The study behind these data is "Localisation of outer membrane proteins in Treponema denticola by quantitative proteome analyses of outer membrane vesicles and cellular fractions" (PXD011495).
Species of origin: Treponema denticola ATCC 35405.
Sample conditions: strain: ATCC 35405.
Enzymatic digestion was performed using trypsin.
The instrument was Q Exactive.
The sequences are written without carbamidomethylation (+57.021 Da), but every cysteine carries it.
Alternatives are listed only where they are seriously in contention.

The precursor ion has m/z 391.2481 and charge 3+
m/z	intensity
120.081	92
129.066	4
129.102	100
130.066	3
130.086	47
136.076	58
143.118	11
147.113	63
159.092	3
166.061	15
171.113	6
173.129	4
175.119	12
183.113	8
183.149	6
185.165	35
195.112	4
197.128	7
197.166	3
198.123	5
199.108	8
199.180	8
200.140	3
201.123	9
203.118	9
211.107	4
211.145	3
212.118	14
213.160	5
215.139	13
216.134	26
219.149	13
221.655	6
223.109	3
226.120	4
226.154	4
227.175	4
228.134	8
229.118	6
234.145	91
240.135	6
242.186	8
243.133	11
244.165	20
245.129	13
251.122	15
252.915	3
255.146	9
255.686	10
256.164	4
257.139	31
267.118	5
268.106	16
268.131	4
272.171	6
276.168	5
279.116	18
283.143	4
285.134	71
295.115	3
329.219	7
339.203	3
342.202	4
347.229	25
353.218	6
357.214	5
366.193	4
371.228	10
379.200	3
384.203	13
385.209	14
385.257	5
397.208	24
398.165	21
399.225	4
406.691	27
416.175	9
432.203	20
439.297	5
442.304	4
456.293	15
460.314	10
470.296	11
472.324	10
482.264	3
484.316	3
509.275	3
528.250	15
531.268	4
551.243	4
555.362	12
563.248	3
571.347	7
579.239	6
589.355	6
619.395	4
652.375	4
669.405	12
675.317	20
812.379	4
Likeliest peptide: LKEVLEILSK - very high
Formula: C54H98N12O16 | Mass error: +0.1 ppm | Share of listed intensity explained: 32% | Measured neutral mass: 1170.722 Da | Residues the ladder does not order: L1-K2
Fragment matches:
- y1-H2O, 129.102
- y1-NH3, 130.086
- y1, 147.113
- y2-H2O, 216.134
- y4-H2O^2+, 221.655
- y2, 234.145
- b2, 242.186
- y3-H2O, 329.219
- int. KEV-H2O, 339.203
- int. EVL, 342.202
- y3, 347.229
- b3-H2O, 353.218
- int. KEV, 357.214
- b3, 371.228
- y4-H2O, 442.304
- y4, 460.314
- b4, 470.296
- y5-H2O, 571.347
- y5, 589.355
Likely co-fragmented peptide: LVFHFMYSK/3 at m/z 391.20, with b2 213.160, y3 397.208, y4 528.250, y5 675.317, y6 812.379